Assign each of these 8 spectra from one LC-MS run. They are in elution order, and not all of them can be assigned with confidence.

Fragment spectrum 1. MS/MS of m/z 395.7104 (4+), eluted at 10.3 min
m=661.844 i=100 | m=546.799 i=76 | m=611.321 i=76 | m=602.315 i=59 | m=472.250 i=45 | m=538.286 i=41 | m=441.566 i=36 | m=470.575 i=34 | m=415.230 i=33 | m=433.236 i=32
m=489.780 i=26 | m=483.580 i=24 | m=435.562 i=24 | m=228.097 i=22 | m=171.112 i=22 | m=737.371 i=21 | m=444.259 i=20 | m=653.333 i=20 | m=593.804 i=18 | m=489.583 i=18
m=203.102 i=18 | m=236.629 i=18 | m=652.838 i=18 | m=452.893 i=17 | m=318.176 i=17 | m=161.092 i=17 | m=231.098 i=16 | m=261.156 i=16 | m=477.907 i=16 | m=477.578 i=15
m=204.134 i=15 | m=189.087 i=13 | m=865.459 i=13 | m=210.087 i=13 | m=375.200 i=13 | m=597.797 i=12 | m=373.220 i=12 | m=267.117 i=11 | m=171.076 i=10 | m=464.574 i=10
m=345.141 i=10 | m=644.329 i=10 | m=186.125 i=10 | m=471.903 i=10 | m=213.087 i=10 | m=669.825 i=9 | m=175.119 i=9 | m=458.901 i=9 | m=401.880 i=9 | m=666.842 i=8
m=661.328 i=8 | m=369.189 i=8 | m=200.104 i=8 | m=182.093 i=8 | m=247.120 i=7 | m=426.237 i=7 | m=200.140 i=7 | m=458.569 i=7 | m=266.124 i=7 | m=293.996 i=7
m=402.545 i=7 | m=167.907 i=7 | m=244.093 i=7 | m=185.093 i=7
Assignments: no assignments
Peptide: no confident match

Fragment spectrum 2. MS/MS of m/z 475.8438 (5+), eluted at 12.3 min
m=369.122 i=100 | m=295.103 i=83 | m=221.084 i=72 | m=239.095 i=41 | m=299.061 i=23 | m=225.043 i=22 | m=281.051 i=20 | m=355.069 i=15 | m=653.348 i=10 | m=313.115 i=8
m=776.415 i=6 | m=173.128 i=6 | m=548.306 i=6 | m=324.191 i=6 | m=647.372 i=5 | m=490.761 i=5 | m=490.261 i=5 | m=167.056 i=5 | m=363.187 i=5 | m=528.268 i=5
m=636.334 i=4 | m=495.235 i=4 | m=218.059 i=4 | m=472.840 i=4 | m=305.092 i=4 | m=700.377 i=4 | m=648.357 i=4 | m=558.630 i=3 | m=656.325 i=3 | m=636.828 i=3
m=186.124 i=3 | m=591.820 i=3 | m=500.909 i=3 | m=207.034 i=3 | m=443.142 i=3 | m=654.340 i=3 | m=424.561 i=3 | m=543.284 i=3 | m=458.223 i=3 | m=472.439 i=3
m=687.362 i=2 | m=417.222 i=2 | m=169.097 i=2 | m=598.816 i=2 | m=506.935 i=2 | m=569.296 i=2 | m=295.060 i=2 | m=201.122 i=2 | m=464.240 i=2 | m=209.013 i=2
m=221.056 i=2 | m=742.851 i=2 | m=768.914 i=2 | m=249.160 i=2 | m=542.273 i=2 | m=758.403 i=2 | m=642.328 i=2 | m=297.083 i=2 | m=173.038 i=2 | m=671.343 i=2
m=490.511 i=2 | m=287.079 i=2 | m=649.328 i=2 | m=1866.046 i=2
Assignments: 653.348 y18³⁺, 776.415 y6, 548.306 y4, 324.191 y5²⁺, 647.372 y5, 363.187 y3, 636.334 y12²⁺, 218.059 b2, 305.092 b3, 700.377 y13²⁺, 558.630 y15³⁺, 500.909 b15³⁺, 424.561 y12³⁺, 458.223 b14³⁺, 472.439 precursor-NH3⁵⁺, 768.914 y14²⁺, 758.403 y6-H2O, 287.079 b3-H2O
Peptide: C[+57.0215]GSLGNIHHKPGGGQVEVK[+57.0215]SEK
P(correct): 40%
Runners-up: -

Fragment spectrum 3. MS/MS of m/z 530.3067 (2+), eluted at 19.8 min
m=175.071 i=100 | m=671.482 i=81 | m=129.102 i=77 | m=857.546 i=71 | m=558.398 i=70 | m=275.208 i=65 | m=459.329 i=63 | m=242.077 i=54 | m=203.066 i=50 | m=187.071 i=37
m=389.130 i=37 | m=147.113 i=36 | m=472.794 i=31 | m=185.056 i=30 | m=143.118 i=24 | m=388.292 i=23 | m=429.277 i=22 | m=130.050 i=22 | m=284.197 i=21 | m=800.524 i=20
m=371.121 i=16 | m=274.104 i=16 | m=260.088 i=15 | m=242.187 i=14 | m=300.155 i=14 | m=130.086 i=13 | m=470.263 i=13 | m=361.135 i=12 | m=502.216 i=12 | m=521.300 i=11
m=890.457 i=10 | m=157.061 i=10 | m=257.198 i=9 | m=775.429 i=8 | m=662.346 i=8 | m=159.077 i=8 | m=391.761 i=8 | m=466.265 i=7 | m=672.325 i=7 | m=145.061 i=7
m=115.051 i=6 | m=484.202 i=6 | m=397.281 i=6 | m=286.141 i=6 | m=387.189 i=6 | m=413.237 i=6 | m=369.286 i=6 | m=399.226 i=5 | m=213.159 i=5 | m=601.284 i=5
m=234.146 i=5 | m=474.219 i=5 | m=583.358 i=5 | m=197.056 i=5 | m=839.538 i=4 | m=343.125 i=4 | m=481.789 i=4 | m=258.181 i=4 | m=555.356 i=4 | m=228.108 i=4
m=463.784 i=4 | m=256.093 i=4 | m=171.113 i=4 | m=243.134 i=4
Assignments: 175.071 a2, 671.482 y6, 129.102 y1-H2O, 857.546 y8, 558.398 y5, 275.208 y2, 459.329 y4, 242.077 b3-H2O, 203.066 b2, 187.071 int GE, 389.130 b4, 147.113 y1, 472.794 y9²⁺, 185.056 b2-H2O, 143.118 int VA-CO, 388.292 y3, 429.277 y8²⁺, 284.197 int LVA, 800.524 y7, 371.121 b4-H2O, 274.104 int SGE, 260.088 b3, 242.187 int IK, 300.155 int GEL, 130.086 y1-NH3, 361.135 a4, 502.216 b5, 521.300 precursor-H2O²⁺, 257.198 y2-H2O, 159.077 int GE-CO, 391.761 y7-H2O²⁺, 672.325 b7, 145.061 int SG, 484.202 b5-H2O, 397.281 int LVAI, 387.189 int SGEL, 413.237 int ELVA, 399.226 int GELV, 213.159 int LV, 601.284 b6, 474.219 a5, 839.538 y8-H2O, 258.181 y2-NH3, 463.784 y9-H2O²⁺, 256.093 int SGE-H2O, 171.113 int VA, 243.134 int EL
Peptide: DSGELVAIKK
P(correct): 99%
Runners-up: -
PTMs: none
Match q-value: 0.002
Source protein: Glycogen synthase kinase-3 beta (GSK3B, P49841)
Stretches of unproven order: none

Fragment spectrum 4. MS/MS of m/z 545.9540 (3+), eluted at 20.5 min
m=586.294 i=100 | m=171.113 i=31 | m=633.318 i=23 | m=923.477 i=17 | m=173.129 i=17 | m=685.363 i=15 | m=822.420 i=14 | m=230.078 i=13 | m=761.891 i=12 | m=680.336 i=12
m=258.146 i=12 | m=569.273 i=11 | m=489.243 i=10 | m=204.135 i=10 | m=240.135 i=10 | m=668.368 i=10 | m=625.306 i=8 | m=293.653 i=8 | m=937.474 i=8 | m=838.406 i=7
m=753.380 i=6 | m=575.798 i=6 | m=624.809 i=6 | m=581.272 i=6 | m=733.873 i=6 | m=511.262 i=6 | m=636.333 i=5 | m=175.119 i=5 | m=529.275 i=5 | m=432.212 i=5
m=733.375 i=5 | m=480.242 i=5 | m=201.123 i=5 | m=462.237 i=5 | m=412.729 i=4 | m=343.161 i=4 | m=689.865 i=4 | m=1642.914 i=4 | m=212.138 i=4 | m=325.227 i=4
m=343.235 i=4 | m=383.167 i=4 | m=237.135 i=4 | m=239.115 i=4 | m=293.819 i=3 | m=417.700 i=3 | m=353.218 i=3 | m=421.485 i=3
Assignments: no assignments
Peptide: unknown

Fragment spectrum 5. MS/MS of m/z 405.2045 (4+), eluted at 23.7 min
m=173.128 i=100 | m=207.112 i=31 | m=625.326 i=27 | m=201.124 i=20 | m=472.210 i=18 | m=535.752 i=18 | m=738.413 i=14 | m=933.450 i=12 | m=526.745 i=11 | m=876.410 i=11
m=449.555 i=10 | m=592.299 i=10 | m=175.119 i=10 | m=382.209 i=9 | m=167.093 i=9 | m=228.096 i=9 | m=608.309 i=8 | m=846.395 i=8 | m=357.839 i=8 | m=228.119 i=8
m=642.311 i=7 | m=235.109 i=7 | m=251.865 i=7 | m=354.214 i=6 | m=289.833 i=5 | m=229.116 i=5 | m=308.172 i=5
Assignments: 173.128 a2, 207.112 int AY-CO, 201.124 b2, 472.210 y3, 535.752 y8²⁺, 526.745 y8-H2O²⁺, 876.410 y7, 449.555 y10³⁺, 592.299 y9²⁺, 175.119 y1, 228.096 y3-NH3²⁺, 642.311 y5, 235.109 int AY, 308.172 int IH[+57.0215]
Peptide: SLAYIH[+57.0215]SFGIC[+57.0215]HR
P(correct): 70%
Runners-up: -

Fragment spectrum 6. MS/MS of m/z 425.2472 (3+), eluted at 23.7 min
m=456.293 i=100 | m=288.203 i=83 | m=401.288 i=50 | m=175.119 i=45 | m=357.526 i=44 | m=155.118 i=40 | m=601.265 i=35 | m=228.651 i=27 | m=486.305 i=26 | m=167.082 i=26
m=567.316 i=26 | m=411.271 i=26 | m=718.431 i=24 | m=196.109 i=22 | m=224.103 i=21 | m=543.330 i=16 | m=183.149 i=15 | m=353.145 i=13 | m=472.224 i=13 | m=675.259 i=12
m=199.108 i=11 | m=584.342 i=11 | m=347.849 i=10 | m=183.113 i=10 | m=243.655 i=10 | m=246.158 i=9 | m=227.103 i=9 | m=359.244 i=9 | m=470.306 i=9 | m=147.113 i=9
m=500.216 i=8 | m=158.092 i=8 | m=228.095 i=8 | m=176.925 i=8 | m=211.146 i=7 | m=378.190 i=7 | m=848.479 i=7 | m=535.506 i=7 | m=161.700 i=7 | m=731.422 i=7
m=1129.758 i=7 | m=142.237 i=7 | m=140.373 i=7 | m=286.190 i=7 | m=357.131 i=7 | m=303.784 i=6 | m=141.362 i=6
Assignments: 456.293 y4, 175.119 y1, 228.651 y4²⁺, 567.316 b5-NH3, 543.330 y5, 584.342 b5, 246.158 y2, 359.244 y3, 470.306 b4, 158.092 y1-NH3, 731.422 b6
Peptide: KEIVNFSPIAR
P(correct): 99%
Runners-up: -
PTMs: none
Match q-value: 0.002
Source protein: Mitogen-activated protein kinase 13 (MAPK13, O15264)
Stretches of unproven order: K1-V4

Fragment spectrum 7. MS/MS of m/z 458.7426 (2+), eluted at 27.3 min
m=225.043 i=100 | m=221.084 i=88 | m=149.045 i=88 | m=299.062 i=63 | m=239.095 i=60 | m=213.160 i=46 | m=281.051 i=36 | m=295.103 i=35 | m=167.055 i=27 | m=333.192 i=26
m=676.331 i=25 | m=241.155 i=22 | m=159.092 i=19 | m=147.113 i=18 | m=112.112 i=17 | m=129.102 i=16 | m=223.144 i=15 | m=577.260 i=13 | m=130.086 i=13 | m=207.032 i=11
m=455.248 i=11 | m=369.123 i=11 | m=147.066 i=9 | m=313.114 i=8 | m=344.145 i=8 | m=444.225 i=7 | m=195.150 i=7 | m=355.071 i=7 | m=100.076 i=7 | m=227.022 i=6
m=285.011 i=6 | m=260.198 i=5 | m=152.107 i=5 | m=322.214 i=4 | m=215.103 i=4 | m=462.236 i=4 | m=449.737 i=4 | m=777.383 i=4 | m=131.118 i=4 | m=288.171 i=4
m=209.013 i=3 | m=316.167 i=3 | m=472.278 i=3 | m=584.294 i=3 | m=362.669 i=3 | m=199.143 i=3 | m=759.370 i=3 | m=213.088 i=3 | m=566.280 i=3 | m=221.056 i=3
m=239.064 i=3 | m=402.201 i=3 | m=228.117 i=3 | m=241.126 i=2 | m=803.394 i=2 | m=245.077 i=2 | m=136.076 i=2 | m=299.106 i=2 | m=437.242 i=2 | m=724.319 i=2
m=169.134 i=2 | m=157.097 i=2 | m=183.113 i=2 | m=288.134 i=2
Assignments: 213.160 a2, 333.192 y2, 676.331 y5, 241.155 b2, 159.092 imm. W, 147.113 y1, 112.112 a1, 129.102 y1-H2O, 223.144 b2-H2O, 577.260 y4, 130.086 y1-NH3, 455.248 b4, 344.145 int VDE, 444.225 y3-H2O, 322.214 b3-H2O, 462.236 y3, 449.737 precursor-H2O²⁺, 777.383 y6, 316.167 y2-NH3, 584.294 b5, 759.370 y6-H2O, 566.280 b5-H2O, 437.242 b4-H2O
Peptide: [+26.0157]-LTVDEWK
P(correct): 85%
Runners-up: -
PTMs: an acetaldehyde adduct on the N-terminus
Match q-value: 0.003
Source protein: Mitogen-activated protein kinase 13 (MAPK13, O15264)
Stretches of unproven order: none

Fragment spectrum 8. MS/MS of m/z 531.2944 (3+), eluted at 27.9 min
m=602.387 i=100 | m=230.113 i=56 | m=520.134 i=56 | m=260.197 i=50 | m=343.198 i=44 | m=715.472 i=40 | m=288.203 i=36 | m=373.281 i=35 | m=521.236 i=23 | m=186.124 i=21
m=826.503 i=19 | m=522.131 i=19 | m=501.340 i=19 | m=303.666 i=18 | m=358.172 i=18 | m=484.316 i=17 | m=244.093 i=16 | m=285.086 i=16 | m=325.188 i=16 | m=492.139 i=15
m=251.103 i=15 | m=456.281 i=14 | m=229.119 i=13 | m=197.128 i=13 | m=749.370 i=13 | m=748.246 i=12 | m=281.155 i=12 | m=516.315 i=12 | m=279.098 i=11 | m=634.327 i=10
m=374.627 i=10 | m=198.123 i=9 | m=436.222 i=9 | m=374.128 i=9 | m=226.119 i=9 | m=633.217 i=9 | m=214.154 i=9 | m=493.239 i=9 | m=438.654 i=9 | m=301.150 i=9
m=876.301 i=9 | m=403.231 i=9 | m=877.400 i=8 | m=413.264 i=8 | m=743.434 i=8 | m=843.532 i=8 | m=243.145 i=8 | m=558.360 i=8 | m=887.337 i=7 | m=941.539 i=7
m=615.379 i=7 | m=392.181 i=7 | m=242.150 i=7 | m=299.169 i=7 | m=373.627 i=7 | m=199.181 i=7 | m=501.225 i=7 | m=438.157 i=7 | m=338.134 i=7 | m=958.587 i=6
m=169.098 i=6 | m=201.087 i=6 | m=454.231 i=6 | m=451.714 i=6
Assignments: 602.387 y5, 260.197 y2, 343.198 int QLT, 715.472 y6, 373.281 y3, 521.236 b4, 826.503 y7-NH3, 501.340 y4, 358.172 b3, 484.316 y4-NH3, 325.188 int QLT-H2O, 456.281 int LTQI, 226.119 b2-NH3, 493.239 a4, 877.400 b7, 413.264 y7-H2O²⁺, 843.532 y7, 243.145 b2, 941.539 y8-NH3, 392.181 int DYL
Peptide: [+57.0215]-GKDYLDQLTQILK
P(correct): 35%
Runners-up: GKD[+57.0215]YLDQLTQILK 25%; GK[+57.0215]DYLDQLTQILK 15%
The site of the modification is ambiguous.

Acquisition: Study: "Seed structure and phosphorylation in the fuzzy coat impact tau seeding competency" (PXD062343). The sample material stems from Homo sapiens. The sample: treatment: GSK3 beta + SAPK4 (MAPK13) + CK1 delta kinases. Proteolysis: trypsin. MS instrument: Orbitrap Exploris 480 | fragmentation: HCD.